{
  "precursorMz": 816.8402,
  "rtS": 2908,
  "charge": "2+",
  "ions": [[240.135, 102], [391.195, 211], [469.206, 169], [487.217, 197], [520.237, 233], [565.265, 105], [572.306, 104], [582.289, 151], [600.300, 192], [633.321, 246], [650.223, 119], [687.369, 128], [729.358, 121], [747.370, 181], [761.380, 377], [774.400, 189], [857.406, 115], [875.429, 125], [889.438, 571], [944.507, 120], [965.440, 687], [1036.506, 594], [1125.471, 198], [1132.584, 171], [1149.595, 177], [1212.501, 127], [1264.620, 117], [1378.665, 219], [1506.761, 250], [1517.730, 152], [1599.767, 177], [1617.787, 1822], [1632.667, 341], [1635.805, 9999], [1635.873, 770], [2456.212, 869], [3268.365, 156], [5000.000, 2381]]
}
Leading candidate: GFDTSC[Carbamidomethyl]PC[Carbamidomethyl]GDFIEK (60%) / another sequence or form (40%)
Peaks accounted for:
633.321: y5-H2O
650.223: b6-H2O
965.440: y8
1125.471: y9
1212.501: y10
1632.667: precursor

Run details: The sample is from Adineta vaga. Sample conditions: material: whole animal soluble protein extract. Digestion: trypsin. Data were collected on timsTOF Pro.